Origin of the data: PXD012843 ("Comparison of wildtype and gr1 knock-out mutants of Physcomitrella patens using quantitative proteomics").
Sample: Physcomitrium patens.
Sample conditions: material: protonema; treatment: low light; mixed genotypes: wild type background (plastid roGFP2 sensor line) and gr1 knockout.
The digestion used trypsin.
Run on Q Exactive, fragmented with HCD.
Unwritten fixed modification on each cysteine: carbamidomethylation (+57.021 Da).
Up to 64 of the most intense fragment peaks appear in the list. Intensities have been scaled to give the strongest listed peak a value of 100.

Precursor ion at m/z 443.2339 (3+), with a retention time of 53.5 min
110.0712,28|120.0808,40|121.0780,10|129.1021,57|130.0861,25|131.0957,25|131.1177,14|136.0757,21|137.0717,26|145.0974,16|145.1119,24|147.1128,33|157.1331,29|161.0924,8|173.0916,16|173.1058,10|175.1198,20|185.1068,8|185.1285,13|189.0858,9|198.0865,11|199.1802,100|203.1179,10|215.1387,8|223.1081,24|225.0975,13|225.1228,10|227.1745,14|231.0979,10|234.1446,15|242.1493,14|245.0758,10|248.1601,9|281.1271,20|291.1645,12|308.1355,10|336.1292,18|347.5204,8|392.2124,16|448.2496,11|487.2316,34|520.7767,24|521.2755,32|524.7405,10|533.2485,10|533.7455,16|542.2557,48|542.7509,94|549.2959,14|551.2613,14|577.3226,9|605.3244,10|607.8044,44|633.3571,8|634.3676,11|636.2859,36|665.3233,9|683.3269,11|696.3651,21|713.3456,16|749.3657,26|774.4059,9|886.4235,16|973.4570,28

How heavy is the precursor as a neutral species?
Using (m/z − 1.00728) × 3, the mass is 1326.680 Da.

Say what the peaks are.
a2 = 199.1802, y10-17(2+) = 542.7509, y1-18 = 129.1021, y10-18(2+) = 542.2557, y11(2+) = 607.8044, y6 = 636.2859, y9(2+) = 487.2316, y1 = 147.1128, imm(H) = 110.0712, y9 = 973.4570, y7 = 749.3657, y1-17 = 130.0861, y8 = 886.4235, y4 = 392.2124, y2 = 234.1446, b2 = 227.1745, y10(2+) = 551.2613, int. LQ = 242.1493, int. SH = 225.0975, y3 = 291.1645, int. DE = 245.0758, int. ET = 231.0979

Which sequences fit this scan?
LLQSHLDETGSK (99%)

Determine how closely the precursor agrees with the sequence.
Calculated m/z: 443.2333; error: +1.4 ppm.